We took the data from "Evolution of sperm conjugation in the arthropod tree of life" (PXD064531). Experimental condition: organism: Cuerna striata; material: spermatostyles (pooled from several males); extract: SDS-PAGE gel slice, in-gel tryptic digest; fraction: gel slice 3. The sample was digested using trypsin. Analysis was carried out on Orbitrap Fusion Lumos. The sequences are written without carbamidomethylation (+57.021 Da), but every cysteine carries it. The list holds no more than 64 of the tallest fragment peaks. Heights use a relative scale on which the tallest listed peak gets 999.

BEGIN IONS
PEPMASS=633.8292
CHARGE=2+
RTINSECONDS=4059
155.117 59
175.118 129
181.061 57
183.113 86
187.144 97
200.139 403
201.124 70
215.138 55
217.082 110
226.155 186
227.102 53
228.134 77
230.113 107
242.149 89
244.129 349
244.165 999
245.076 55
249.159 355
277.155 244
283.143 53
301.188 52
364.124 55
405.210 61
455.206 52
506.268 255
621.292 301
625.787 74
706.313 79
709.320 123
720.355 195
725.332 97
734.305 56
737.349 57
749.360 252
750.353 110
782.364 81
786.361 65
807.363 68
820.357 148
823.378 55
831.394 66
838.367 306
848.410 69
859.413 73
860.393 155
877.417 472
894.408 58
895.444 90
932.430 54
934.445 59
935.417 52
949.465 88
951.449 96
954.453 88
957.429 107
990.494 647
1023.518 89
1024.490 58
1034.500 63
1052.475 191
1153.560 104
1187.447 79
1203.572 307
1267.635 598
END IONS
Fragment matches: y1 at 175.118, a2 at 249.159, b2 at 277.155, int(YIQ) at 405.210, y4 at 506.268, y5 at 621.292, y6 at 749.360, y7-H2O at 859.413, y7-NH3 at 860.393, y7 at 877.417, y8 at 990.494, y9 at 1153.560
Top candidate: IYIQQDMSIR - confident, 99%
Mods: none
Monoisotopic mass: 1265.6438 Da
Precursor error: +0.0 ppm
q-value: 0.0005
Neutral mass: 1265.644 Da
Order not shown by the fragments: M7-I9
Probable second peptide in the scan: NIQDHTEITQVDFDPK (3+), giving b2 at 228.134, y2 at 244.165, b6 at 709.320, y6 at 720.355, b7 at 838.367, y7 at 848.410, b8 at 951.449